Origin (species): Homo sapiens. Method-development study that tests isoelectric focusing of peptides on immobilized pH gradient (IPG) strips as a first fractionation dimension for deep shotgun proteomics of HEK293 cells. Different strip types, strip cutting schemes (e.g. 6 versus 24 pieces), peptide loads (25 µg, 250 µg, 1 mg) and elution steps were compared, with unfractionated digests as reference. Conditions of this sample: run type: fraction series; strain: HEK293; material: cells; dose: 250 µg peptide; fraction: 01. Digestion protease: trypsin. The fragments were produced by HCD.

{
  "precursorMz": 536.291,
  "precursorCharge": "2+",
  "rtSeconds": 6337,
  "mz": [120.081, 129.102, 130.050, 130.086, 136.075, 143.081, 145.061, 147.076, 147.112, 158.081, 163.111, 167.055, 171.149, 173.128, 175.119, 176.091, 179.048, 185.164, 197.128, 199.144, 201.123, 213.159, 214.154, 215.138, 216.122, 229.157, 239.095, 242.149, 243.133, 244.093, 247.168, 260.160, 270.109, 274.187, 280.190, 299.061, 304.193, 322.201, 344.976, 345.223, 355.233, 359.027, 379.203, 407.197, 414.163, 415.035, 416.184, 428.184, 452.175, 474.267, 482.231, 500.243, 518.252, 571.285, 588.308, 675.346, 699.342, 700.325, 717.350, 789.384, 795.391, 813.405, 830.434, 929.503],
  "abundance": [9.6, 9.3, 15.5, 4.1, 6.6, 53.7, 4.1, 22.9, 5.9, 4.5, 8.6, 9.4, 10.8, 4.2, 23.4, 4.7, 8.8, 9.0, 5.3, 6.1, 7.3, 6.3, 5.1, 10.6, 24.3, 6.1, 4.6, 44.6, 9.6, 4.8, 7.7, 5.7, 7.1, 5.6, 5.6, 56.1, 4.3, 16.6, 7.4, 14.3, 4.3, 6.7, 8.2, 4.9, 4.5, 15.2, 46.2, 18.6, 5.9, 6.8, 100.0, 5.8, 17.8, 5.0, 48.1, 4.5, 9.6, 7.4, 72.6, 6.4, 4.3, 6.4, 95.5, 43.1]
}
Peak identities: 143.081 [b1], 175.119 [y1], 185.164 [int. VL-CO], 213.159 [int. VL], 214.154 [a2], 215.138 [int. LE-CO], 242.149 [b2], 243.133 [int. LE], 244.093 [int. EN], 274.187 [y2], 345.223 [y3], 355.233 [b3], 474.267 [y4], 571.285 [y5-NH3], 588.308 [y5], 699.342 [y6-H2O], 700.325 [y6-NH3], 717.350 [y6], 813.405 [y7-NH3], 830.434 [y7], 929.503 [y8]
Candidate peptides: {"[+43.0058]-VVLENEAVR": "99%"}
PTMs: carbamylation on the N-terminus
Formula: C45H78N14O16
Share of listed intensity explained: 47%
Protein match: Coatomer subunit gamma-2 (COPG2, Q9UBF2)
Protein's organism: Homo sapiens
Neutral mass: 1070.567 Da
Order taken from the database: none